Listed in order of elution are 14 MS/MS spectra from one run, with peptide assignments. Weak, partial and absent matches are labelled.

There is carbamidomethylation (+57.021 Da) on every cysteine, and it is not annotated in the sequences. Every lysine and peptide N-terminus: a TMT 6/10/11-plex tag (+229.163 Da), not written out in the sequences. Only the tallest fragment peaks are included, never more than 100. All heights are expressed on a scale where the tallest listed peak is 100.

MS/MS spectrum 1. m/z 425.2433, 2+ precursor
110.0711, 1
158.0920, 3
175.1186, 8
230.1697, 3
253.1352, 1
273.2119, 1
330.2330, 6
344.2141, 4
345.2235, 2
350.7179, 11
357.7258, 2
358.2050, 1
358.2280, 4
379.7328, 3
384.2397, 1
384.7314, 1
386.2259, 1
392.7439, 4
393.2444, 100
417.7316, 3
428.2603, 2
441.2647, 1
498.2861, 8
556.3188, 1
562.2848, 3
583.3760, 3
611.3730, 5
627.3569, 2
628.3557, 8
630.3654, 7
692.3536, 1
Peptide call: no confident match
Observed mass: 848.472 Da

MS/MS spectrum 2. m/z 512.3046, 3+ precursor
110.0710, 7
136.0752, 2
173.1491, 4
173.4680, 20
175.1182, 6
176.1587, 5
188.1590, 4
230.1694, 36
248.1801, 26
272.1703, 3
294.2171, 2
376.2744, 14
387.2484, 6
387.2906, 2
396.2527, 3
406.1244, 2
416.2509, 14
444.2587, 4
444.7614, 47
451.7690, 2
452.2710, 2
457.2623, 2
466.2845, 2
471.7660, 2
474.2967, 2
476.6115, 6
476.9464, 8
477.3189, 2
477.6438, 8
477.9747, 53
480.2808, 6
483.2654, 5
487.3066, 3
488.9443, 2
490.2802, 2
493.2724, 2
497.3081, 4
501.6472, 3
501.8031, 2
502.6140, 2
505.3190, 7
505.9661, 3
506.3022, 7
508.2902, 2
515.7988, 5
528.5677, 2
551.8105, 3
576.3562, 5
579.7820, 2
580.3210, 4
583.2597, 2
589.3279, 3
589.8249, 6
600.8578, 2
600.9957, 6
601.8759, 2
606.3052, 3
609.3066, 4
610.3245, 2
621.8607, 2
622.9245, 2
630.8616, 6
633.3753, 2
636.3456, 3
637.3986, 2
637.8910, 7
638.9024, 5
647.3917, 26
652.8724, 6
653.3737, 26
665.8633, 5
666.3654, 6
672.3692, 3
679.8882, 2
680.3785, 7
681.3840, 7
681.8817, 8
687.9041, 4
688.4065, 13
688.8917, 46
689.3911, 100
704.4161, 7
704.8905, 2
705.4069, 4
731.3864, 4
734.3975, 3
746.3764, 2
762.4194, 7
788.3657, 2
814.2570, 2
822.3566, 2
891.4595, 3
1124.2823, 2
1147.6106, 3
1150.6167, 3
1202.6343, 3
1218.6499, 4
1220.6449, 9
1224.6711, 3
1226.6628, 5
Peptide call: KDEQAEK (confidence 65%); other (confidence 35%)
Observed mass: 1533.892 Da
Assigned peaks: {"230.1694": "whole tag", "294.2171": "b1++", "376.2744": "y1", "416.2509": "b3++", "471.7660": "b4-NH3++", "480.2808": "b4++", "487.3066": "y2-H2O", "505.3190": "y2", "506.3022": "p-H2O+++", "515.7988": "b5++", "576.3562": "y3", "580.3210": "b6++", "704.4161": "y4"}

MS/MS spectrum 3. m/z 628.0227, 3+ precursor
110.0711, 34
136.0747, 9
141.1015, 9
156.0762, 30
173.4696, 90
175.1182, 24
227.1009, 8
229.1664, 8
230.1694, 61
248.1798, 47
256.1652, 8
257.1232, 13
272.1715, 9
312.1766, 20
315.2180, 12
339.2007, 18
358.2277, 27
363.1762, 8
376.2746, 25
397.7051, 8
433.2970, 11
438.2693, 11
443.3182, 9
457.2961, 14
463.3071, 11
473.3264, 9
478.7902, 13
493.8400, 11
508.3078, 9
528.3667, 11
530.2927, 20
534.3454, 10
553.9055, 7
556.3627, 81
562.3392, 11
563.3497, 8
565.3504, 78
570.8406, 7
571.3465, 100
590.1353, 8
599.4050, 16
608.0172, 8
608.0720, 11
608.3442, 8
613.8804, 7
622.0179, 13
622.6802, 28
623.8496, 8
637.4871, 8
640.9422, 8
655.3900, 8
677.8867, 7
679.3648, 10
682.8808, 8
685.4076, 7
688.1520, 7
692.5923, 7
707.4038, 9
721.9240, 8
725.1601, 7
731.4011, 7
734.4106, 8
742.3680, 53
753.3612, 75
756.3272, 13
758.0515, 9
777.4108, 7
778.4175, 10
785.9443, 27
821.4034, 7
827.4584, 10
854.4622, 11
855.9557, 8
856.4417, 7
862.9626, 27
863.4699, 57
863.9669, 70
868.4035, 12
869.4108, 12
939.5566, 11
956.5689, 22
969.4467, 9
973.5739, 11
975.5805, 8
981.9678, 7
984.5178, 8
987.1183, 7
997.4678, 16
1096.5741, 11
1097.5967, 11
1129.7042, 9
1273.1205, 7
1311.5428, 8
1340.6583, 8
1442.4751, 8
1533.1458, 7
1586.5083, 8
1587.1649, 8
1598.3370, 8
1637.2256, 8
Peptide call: KVNLTDPSGAEHR (confidence 45%); other (confidence 55%)
Observed mass: 1881.046 Da
Assigned peaks: {"110.0711": "imm H", "175.1182": "y1", "230.1694": "whole tag", "312.1766": "y2", "565.3504": "b6++", "613.8804": "b7++", "622.0179": "p-H2O+++", "753.3612": "y7", "785.9443": "b11++", "854.4622": "b12++", "868.4035": "y8", "869.4108": "y8 13C", "969.4467": "y9", "1129.7042": "b6"}

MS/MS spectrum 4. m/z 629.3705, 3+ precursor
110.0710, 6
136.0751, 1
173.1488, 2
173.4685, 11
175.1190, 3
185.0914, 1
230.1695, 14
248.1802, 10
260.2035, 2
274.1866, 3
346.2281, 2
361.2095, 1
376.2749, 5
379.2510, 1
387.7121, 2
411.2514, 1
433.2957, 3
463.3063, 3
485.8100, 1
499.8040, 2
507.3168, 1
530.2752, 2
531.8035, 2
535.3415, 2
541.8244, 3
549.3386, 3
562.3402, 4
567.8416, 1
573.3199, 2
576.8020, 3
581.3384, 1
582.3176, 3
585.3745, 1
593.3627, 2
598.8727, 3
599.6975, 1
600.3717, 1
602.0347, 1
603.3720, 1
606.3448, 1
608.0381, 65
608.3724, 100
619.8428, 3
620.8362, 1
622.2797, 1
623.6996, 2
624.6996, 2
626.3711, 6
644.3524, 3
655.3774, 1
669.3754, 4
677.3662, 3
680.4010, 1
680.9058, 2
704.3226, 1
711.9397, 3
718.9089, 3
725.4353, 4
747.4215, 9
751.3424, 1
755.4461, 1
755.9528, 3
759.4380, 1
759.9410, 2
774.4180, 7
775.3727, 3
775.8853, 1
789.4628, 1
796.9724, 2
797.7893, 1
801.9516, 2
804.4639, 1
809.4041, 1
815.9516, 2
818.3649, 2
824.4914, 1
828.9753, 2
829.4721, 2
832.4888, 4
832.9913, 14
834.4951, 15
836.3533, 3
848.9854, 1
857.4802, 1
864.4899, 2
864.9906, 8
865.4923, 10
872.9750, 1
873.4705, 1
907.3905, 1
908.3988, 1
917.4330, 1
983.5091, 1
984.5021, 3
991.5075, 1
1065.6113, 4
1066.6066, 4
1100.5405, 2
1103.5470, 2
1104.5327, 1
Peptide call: unknown
Observed mass: 1885.090 Da

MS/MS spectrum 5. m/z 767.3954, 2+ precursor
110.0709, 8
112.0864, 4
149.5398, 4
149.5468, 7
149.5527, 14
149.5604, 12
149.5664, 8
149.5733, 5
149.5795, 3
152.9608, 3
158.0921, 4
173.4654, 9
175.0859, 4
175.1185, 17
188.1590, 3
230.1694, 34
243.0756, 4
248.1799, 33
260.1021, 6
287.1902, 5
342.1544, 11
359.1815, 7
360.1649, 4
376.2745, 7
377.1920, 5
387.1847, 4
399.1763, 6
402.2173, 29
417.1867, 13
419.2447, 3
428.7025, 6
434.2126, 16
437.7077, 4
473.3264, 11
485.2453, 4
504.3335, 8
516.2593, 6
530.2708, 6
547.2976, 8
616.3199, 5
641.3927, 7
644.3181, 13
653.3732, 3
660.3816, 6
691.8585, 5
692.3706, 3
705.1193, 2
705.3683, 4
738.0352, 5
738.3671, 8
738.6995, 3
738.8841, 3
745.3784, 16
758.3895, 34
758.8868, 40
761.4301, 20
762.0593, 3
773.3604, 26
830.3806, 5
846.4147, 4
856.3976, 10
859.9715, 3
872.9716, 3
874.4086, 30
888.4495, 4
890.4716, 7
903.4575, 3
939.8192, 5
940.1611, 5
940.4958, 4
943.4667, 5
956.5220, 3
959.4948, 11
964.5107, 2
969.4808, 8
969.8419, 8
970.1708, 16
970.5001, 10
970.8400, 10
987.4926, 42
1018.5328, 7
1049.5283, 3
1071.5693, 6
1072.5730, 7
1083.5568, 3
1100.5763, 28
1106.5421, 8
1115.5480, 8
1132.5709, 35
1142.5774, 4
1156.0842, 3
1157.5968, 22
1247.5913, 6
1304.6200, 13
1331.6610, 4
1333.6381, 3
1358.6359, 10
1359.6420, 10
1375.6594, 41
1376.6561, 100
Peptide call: unassigned
Observed mass: 1532.776 Da

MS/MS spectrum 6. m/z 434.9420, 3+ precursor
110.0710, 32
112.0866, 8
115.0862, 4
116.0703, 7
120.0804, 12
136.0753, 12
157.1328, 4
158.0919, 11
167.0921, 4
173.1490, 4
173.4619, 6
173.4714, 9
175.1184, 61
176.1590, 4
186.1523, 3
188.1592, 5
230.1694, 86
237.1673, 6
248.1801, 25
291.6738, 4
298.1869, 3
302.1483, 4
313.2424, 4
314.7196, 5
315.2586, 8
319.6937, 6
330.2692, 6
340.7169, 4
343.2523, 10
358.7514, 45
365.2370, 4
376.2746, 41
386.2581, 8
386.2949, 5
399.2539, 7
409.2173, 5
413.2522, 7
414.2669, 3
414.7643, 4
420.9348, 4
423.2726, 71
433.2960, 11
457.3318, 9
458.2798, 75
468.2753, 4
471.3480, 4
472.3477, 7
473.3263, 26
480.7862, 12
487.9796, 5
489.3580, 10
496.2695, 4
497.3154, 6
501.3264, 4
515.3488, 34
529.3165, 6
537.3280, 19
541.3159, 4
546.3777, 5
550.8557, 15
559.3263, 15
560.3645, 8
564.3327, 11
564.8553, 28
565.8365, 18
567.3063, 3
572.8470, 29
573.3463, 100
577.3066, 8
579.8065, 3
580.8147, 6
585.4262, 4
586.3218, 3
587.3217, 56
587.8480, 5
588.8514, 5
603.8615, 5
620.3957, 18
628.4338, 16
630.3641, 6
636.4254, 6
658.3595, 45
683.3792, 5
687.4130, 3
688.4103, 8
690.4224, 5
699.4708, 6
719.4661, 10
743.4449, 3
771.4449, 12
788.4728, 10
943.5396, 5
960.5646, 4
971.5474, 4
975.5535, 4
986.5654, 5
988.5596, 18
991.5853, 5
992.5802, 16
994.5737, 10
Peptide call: LDEALKR (confidence 85%); other (confidence 15%)
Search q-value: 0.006 | Observed mass: 1301.804 Da | Residues whose order the peaks leave open: none
Assigned peaks: {"112.0866": "imm R-NH3", "158.0919": "y1-NH3", "175.1184": "y1", "230.1694": "whole tag", "314.7196": "y3-NH3++", "315.2586": "a1", "343.2523": "b1", "358.7514": "y4++", "414.2669": "y5-H2O++", "423.2726": "y5++", "458.2798": "b2", "480.7862": "y6++", "515.3488": "y2-NH3", "559.3263": "a3", "564.8553": "b6++", "587.3217": "b3", "628.4338": "y3-NH3", "630.3641": "a4", "658.3595": "b4", "699.4708": "y4-NH3", "743.4449": "a5", "771.4449": "b5", "943.5396": "y6-NH3", "960.5646": "y6"}

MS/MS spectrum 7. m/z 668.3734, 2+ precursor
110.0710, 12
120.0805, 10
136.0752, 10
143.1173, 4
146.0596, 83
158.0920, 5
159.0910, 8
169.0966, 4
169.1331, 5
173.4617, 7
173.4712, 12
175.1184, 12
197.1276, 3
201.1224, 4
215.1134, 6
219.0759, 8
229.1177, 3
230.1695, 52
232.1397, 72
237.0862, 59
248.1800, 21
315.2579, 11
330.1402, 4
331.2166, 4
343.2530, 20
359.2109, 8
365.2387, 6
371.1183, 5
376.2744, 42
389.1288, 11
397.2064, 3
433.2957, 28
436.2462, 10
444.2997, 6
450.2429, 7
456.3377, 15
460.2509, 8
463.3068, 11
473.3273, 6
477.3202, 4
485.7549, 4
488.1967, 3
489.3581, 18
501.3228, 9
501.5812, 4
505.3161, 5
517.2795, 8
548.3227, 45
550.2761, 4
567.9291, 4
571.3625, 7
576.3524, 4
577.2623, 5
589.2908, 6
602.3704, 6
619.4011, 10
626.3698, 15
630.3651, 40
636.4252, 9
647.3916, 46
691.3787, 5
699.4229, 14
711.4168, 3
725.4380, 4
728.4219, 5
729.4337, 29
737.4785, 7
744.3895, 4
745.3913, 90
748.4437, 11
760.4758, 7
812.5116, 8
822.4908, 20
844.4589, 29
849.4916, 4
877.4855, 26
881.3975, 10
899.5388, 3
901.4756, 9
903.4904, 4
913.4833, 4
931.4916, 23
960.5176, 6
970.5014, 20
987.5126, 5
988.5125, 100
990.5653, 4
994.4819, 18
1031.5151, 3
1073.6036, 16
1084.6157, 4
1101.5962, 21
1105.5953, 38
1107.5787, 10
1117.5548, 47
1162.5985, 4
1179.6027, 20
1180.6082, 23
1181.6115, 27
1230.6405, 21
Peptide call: no peptide assigned
Observed mass: 1334.732 Da

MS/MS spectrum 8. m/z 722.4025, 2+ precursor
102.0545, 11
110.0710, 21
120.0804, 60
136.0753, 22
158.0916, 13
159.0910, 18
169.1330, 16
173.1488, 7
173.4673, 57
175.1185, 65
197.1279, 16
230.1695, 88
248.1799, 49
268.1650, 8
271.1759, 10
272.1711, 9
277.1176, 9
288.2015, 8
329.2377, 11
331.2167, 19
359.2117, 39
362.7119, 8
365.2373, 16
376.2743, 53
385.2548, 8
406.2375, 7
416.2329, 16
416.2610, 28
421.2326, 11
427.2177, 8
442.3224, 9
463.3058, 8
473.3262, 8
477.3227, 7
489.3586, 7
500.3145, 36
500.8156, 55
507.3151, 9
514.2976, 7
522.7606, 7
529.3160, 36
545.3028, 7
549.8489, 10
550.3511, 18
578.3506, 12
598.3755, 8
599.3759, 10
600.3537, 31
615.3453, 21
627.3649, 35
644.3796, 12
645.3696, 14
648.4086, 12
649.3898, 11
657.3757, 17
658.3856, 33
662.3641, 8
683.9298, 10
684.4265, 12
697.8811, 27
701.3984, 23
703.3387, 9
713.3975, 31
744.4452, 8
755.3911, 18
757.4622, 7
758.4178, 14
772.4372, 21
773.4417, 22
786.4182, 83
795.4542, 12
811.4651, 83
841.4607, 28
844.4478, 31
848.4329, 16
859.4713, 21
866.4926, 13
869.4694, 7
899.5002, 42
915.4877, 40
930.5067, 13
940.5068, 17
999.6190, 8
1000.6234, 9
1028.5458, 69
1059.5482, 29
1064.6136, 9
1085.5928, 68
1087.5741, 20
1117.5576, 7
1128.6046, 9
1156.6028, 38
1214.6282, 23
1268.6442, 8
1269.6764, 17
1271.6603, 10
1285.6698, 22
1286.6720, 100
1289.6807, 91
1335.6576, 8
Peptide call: unidentified
Observed mass: 1442.790 Da

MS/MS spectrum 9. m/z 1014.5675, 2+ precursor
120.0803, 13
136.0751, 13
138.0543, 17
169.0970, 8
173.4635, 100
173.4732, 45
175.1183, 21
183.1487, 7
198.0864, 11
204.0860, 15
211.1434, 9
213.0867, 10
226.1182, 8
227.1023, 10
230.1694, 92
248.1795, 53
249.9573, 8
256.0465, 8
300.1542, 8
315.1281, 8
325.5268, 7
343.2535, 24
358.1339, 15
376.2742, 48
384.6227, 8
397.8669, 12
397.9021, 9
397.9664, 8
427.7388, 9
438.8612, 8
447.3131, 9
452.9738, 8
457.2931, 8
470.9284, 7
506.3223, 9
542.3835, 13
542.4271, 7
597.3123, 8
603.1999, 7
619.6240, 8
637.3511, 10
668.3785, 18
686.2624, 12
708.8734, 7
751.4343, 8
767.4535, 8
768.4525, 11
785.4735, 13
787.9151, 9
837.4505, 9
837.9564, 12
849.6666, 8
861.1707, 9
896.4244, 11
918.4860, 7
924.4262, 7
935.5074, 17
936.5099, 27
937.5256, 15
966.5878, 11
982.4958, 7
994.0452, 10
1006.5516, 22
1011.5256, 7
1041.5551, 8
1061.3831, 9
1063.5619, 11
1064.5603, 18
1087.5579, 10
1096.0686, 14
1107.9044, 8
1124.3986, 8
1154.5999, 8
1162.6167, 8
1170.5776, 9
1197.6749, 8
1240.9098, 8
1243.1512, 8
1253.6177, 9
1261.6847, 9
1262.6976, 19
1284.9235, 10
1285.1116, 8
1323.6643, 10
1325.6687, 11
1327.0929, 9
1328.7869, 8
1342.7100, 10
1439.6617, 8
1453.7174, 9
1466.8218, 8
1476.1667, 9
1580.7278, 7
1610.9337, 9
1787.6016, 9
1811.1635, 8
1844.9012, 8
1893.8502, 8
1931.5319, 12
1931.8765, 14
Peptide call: LNLTNYDVVVYEK (confidence 75%); other (confidence 25%)
Observed mass: 2027.120 Da
Assigned peaks: {"136.0751": "imm Y", "230.1694": "whole tag", "343.2535": "b1", "376.2742": "y1", "457.2931": "b2", "542.3835": "a3", "668.3785": "y3", "767.4535": "y4", "768.4525": "b5-NH3", "785.4735": "b5", "1063.5619": "b7", "1162.6167": "b8", "1261.6847": "b9"}

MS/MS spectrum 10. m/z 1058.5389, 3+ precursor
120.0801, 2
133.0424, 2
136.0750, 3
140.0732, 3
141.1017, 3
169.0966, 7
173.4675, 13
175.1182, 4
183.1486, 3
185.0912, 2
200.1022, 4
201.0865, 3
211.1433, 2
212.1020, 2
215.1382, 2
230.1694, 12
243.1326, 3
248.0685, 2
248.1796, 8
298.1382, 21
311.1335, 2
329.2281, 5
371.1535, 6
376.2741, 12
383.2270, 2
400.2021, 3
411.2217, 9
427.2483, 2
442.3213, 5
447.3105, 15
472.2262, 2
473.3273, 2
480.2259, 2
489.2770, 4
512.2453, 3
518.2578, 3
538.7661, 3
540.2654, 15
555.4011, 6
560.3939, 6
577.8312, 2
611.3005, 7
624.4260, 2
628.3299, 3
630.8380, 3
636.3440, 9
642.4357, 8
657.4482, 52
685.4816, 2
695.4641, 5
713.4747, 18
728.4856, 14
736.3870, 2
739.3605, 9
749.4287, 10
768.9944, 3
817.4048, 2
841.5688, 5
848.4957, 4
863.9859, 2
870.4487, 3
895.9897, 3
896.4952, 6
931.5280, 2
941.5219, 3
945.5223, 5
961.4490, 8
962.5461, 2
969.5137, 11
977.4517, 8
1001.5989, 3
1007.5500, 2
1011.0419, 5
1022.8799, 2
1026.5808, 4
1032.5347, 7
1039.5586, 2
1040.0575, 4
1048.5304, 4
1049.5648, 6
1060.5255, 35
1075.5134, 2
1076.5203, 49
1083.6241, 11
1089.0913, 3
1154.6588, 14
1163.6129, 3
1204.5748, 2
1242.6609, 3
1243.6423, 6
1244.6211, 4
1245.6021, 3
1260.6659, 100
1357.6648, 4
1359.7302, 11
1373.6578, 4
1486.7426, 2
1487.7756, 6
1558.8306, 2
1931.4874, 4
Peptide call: unknown
Observed mass: 3172.595 Da

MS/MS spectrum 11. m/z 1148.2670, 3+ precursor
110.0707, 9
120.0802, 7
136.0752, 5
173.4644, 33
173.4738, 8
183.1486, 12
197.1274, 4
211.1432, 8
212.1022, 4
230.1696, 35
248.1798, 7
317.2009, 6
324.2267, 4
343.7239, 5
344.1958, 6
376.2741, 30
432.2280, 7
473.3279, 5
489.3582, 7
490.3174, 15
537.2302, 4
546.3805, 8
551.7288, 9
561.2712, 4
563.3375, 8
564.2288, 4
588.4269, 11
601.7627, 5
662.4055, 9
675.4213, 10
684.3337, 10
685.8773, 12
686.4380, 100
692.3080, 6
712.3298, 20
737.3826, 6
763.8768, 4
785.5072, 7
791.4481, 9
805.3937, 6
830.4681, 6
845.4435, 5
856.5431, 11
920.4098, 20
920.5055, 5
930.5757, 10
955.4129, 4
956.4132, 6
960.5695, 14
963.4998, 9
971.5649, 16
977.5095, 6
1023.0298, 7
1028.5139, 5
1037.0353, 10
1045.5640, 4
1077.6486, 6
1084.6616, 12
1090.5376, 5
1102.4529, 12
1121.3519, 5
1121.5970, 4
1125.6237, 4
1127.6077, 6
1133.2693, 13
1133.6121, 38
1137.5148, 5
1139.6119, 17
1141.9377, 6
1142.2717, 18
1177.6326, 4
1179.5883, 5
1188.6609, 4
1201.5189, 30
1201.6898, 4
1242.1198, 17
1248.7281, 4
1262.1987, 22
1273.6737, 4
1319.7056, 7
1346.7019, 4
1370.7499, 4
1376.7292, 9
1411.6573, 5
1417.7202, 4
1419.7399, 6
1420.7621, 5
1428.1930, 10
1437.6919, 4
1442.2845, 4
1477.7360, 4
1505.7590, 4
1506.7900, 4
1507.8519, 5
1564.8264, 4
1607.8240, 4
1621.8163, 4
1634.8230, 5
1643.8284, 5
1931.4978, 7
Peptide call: no peptide assigned
Observed mass: 3441.779 Da

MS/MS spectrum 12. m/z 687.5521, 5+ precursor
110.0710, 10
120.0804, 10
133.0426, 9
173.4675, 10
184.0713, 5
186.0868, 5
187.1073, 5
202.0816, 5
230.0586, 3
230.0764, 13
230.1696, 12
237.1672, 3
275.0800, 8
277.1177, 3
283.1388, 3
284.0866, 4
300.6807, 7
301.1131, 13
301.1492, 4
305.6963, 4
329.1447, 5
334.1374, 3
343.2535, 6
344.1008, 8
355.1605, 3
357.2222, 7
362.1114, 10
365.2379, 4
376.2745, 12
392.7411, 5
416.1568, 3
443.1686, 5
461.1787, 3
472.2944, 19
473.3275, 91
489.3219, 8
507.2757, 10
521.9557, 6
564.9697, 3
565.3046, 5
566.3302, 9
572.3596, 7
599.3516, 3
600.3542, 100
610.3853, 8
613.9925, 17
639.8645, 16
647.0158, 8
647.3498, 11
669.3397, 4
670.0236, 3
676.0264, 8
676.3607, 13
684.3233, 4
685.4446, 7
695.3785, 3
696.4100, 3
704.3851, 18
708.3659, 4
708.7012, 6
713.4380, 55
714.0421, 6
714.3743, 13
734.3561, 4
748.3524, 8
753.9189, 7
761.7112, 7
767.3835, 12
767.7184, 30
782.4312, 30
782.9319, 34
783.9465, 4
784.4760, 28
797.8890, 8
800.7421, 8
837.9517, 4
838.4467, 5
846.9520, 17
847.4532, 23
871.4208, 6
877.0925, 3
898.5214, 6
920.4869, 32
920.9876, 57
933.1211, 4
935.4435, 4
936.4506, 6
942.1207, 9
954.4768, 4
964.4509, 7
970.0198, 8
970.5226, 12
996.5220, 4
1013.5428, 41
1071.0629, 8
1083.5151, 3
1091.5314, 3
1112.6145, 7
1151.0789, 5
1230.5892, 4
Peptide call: unassigned
Observed mass: 3432.724 Da

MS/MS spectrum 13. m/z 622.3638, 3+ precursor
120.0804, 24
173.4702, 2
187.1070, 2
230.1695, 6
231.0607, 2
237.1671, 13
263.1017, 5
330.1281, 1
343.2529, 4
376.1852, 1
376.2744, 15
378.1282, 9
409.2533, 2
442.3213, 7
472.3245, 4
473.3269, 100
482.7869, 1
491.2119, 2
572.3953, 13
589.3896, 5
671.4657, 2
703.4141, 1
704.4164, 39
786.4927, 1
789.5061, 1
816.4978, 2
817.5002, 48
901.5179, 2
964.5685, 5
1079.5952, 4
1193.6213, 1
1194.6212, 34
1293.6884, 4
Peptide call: QPAPVELEAEVPK (confidence 60%); other (confidence 40%)
Observed mass: 1864.070 Da
Assigned peaks: {"230.1695": "whole tag", "237.1671": "y2++", "330.1281": "EAE internal", "376.2744": "y1", "473.3269": "y2", "572.3953": "y3", "901.5179": "y6", "964.5685": "b7", "1293.6884": "b10"}

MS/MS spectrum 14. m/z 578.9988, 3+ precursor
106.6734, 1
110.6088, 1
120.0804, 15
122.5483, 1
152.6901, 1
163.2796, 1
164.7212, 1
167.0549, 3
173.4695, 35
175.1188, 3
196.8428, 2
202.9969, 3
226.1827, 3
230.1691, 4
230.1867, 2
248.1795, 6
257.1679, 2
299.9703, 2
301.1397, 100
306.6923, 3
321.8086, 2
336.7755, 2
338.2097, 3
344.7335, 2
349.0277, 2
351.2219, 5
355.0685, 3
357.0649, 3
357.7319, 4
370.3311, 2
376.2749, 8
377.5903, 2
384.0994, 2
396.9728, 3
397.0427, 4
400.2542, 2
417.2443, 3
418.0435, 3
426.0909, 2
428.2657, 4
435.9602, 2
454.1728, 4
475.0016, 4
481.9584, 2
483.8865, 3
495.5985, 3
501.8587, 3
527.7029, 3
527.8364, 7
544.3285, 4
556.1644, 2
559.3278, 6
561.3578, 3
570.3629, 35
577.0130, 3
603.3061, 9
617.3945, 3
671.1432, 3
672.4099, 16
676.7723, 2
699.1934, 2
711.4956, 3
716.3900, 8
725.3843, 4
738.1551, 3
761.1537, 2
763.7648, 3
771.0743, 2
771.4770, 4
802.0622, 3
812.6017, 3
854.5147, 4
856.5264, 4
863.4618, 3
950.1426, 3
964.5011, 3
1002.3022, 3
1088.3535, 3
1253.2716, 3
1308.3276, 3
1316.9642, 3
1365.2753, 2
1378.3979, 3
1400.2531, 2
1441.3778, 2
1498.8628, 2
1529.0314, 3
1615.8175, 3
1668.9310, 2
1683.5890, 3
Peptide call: ESLLVTFLADLER (confidence 90%)
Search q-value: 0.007 | Observed mass: 1733.975 Da | Residues whose order the peaks leave open: E1-L3, A9-D10, L11-E12
Assigned peaks: {"120.0804": "imm F", "175.1188": "y1", "230.1691": "whole tag", "417.2443": "y3", "559.3278": "b3", "603.3061": "y5", "672.4099": "b4", "716.3900": "y6", "771.4770": "b5", "854.5147": "b6-H2O", "863.4618": "y7", "964.5011": "y8"}

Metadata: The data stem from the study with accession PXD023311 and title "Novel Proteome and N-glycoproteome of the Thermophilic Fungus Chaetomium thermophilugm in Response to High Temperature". The specimen is from Thermochaetoides thermophila. The peptides come from proteins digested with trypsin. The instrument in this experiment was Q Exactive Plus; ions were fragmented by HCD.